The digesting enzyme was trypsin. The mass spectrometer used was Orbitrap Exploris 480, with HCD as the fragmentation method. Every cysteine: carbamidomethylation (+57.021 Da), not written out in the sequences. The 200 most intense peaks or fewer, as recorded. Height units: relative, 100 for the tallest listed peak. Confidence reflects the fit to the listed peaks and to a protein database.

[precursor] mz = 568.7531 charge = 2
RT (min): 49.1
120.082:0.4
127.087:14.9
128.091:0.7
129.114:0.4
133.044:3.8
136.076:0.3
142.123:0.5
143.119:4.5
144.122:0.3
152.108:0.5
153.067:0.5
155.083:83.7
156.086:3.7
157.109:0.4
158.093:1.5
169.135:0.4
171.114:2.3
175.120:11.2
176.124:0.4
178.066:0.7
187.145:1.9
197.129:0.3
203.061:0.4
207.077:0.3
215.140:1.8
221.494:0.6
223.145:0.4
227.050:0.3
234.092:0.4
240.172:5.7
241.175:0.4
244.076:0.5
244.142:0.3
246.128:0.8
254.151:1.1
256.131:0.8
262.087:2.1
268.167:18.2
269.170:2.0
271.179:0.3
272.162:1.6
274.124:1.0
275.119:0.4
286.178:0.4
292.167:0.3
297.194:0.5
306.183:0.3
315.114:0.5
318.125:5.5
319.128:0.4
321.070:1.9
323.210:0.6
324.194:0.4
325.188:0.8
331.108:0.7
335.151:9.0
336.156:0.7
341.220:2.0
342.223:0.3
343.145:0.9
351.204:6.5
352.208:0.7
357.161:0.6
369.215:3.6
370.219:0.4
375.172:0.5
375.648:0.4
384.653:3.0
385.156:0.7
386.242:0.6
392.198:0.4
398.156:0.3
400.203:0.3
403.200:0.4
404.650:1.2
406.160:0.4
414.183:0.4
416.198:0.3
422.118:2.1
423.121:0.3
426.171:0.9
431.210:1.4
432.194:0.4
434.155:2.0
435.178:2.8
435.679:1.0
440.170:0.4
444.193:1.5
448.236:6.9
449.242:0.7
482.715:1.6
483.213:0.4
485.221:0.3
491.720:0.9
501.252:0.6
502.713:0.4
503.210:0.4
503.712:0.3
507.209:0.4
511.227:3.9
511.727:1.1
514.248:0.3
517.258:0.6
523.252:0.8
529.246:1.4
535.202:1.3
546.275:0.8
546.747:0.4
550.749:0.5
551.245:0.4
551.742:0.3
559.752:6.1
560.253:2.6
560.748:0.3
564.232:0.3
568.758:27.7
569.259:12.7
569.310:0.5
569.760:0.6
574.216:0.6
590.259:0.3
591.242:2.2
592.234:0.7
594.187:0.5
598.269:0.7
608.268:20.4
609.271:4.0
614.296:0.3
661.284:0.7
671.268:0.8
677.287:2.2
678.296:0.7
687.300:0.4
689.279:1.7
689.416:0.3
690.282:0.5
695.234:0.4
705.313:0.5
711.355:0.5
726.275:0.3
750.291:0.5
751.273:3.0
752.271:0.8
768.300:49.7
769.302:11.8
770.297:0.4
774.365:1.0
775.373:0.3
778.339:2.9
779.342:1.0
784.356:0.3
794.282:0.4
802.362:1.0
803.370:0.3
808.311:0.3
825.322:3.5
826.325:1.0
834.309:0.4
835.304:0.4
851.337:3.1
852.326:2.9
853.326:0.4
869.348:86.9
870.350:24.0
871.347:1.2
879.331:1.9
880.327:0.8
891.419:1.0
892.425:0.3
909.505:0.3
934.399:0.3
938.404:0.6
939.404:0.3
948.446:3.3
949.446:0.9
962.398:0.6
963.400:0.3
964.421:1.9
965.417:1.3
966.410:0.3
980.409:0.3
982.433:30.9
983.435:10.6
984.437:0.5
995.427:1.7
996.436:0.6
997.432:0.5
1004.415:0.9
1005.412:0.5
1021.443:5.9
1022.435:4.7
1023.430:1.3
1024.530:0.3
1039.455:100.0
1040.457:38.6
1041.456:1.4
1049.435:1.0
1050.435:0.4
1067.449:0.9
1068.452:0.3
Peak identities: [(127.087, "a(2)"), (128.091, "a(2) 13C"), (129.114, "immonium R"), (133.044, "immonium C(cam)"), (143.119, "internal GL-CO"), (144.122, "internal GL-CO 13C"), (155.083, "b(2)"), (156.086, "b(2) 13C"), (157.109, "y(1)-H2O"), (158.093, "y(1)-NH3"), (171.114, "internal GL"), (175.120, "y(1)"), (176.124, "y(1) 13C"), (187.145, "internal LT-CO"), (197.129, "internal LT-H2O"), (215.140, "internal LT"), (234.092, "internal TC-CO"), (240.172, "a(3)"), (241.175, "a(3) 13C"), (244.076, "internal TC-H2O"), (246.128, "internal CI-CO"), (254.151, "internal GLT-H2O"), (262.087, "internal TC"), (268.167, "b(3)"), (269.170, "b(3) 13C"), (272.162, "internal GLT"), (274.124, "internal CI"), (318.125, "y(2)-NH3"), (319.128, "y(2)-NH3 13C"), (321.070, "internal CC"), (335.151, "y(2)"), (336.156, "y(2) 13C"), (341.220, "a(4)"), (342.223, "a(4) 13C"), (351.204, "b(4)-H2O"), (352.208, "b(4)-H2O 13C"), (357.161, "internal LTC-H2O"), (369.215, "b(4)"), (370.219, "b(4) 13C"), (375.172, "internal LTC"), (384.653, "y(5)++"), (385.156, "y(5)++ 13C"), (422.118, "internal TCC"), (423.121, "internal TCC 13C"), (426.171, "y(6)-H2O++"), (431.210, "y(3)-NH3"), (432.194, "internal GLTC"), (434.155, "internal CCI"), (435.178, "y(6)++"), (435.679, "y(6)++ 13C"), (448.236, "y(3)"), (449.242, "y(3) 13C"), (482.715, "y(7)-H2O++"), (483.213, "y(7)-H2O++ 13C"), (491.720, "y(7)++"), (501.252, "a(5)"), (529.246, "b(5)"), (535.202, "internal LTCC"), (559.752, "precursor-H2O++"), (560.253, "precursor-H2O++ 13C"), (568.758, "precursor++"), (569.259, "precursor++ 13C"), (569.760, "precursor++ 13C2"), (590.259, "y(4)-H2O"), (591.242, "y(4)-NH3"), (594.187, "internal CCIC"), (608.268, "y(4)"), (609.271, "y(4) 13C"), (661.284, "a(6)"), (671.268, "b(6)-H2O"), (689.279, "b(6)"), (690.282, "b(6) 13C"), (751.273, "y(5)-NH3"), (752.271, "y(5)-NH3 13C"), (768.300, "y(5)"), (769.302, "y(5) 13C"), (774.365, "a(7)"), (775.373, "a(7) 13C"), (784.356, "b(7)-H2O"), (802.362, "b(7)"), (803.370, "b(7) 13C"), (851.337, "y(6)-H2O"), (852.326, "y(6)-NH3"), (853.326, "y(6)-NH3 13C"), (869.348, "y(6)"), (870.350, "y(6) 13C"), (871.347, "y(6) 13C2"), (934.399, "a(8)"), (962.398, "b(8)"), (963.400, "b(8) 13C"), (964.421, "y(7)-H2O"), (965.417, "y(7)-H2O 13C"), (982.433, "y(7)"), (983.435, "y(7) 13C"), (984.437, "y(7) 13C2"), (1021.443, "y(8)-H2O"), (1039.455, "y(8)"), (1040.457, "y(8) 13C"), (1041.456, "y(8) 13C2")]
Call: PGLTCCICR (high, 99%)
Calculated monoisotopic mass: 1135.4937 Da | Matched intensity: 90% | Measured neutral mass: 1135.492 Da